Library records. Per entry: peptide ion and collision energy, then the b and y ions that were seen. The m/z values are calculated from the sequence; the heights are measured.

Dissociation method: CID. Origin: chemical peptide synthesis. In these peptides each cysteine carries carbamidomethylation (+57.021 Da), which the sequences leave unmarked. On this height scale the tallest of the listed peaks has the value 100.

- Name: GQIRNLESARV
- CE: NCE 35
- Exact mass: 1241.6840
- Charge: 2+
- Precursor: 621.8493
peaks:
811.442, 100% <b7>
432.257, 73% <y4>
788.426, 36% <y7>
969.511, 25% <b9>
561.299, 19% <y5>
674.383, 17% <y6>
682.399, 15% <b6>
455.272, 15% <b4>
898.474, 13% <b8>
569.315, 10% <b5>
529.309, 9% <y9++>
472.767, 8% <y8++>
186.087, 5% <b2>
345.224, 4% <y3>
299.171, 4% <b3>
593.339, 4% <y10++>
274.187, 3% <y2>
449.741, 2% <b8++>
281.153, 2% <y5++>
485.259, 1% <b9++>
285.161, 1% <b5++>
406.225, 1% <b7++>
944.527, 1% <y8>
341.703, 1% <b6++>

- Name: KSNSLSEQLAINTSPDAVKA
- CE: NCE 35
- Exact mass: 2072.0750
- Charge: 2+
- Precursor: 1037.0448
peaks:
929.481, 100% <y18++>
992.521, 98% <b19++>
972.997, 87% <y19++>
1171.632, 77% <b11>
902.458, 74% <y9>
1086.579, 67% <y11>
987.511, 65% <b9>
1015.542, 61% <y10>
600.335, 45% <y6>
1473.754, 36% <b14>
1285.675, 32% <b12>
687.367, 29% <y7>
788.415, 28% <y8>
1543.796, 28% <y15>
872.460, 26% <y17++>
746.368, 24% <b7>
928.473, 24% <b18++>
1058.548, 23% <b10>
1685.834, 22% <b16>
1327.722, 21% <y13>
1456.764, 20% <y14>
1199.663, 20% <y12>
772.402, 18% <y15++>
586.320, 16% <b11++>
843.421, 16% <b16++>
1756.871, 16% <b17>
874.427, 16% <b8>
1386.722, 15% <b13>
388.255, 14% <y4>
1855.940, 14% <b18>
617.325, 14% <b6>
737.381, 14% <b14++>
643.341, 11% <b12++>
530.293, 11% <b5>
693.865, 10% <b13++>
664.364, 10% <y13++>
1570.807, 8% <b15>
785.907, 7% <b15++>
1743.912, 6% <y17>
1656.880, 5% <y16>
503.282, 4% <y5>
417.209, 4% <b4>
508.275, 3% <y10++>
1857.955, 3% <y18>
828.944, 3% <y16++>
317.218, 2% <y3>
1944.987, 1% <y19>
330.177, 1% <b3>

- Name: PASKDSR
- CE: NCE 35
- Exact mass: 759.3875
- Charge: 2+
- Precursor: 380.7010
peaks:
592.305, 100% <y5>
169.097, 29% <b2>
663.342, 22% <y6>
505.273, 17% <y4>
256.129, 8% <b3>
175.119, 4% <y1>
293.645, 1% <b6++>
262.151, 1% <y2>
332.175, 1% <y6++>
586.283, 1% <b6>
250.129, 1% <b5++>
296.656, 1% <y5++>
499.251, 1% <b5>
253.140, 1% <y4++>
384.224, 1% <b4>
377.178, 1% <y3>

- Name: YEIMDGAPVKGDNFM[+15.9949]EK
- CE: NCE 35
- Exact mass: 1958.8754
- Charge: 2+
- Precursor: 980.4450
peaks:
1180.567, 100% <y10>
1308.625, 50% <y12>
1276.588, 38% <b12>
856.351, 31% <y7>
684.302, 29% <y5>
834.392, 20% <y15++>
654.816, 19% <y12++>
652.265, 18% <b5>
777.850, 15% <y14++>
1423.652, 14% <y13>
780.323, 13% <b7>
406.197, 13% <b3>
293.113, 11% <b2>
712.330, 8% <y13++>
590.787, 8% <y10++>
423.191, 7% <y3>
1554.693, 7% <y14>
1390.631, 6% <b13>
1251.604, 5% <y11>
1537.699, 4% <b14>
769.353, 3% <b14++>
984.445, 3% <y8>
1104.539, 3% <b10>
537.238, 3% <b4>
799.329, 3% <y6>
907.392, 3% <b16++>
570.259, 3% <y4>
898.913, 3% <y16++>
1684.734, 3% <b15>
1083.514, 3% <y9>
709.286, 2% <b6>
877.376, 2% <b8>
1161.561, 2% <b11>
1813.777, 2% <b16>
1667.777, 2% <y15>
842.871, 2% <b15++>
581.284, 1% <b11++>
626.306, 1% <y11++>
542.261, 1% <y9++>
1796.819, 1% <y16>
695.819, 1% <b13++>
276.155, 1% <y2>

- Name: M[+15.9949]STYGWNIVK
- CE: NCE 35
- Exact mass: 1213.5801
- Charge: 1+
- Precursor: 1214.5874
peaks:
969.413, 100% <b8>
716.409, 76% <y6>
879.472, 62% <y7>
473.308, 59% <y4>
1068.482, 58% <b9>
980.520, 43% <y8>
659.388, 31% <y5>
856.329, 26% <b7>
742.286, 15% <b6>
1067.552, 14% <y9>
556.207, 5% <b5>
499.186, 3% <b4>
359.265, 3% <y3>

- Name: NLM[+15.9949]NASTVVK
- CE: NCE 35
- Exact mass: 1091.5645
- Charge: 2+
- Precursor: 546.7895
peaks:
865.445, 100% <y8>
718.409, 59% <y7>
489.768, 41% <y9++>
533.329, 36% <y5>
604.366, 25% <y6>
228.134, 23% <b2>
433.226, 20% <y8++>
946.466, 17% <b9>
375.170, 15% <b3>
446.297, 14% <y4>
246.181, 13% <y2>
489.213, 13% <b4>
560.250, 9% <b5>
847.398, 7% <b8>
345.250, 7% <y3>
647.282, 2% <b6>
748.329, 1% <b7>
267.168, 1% <y5++>
359.708, 1% <y7++>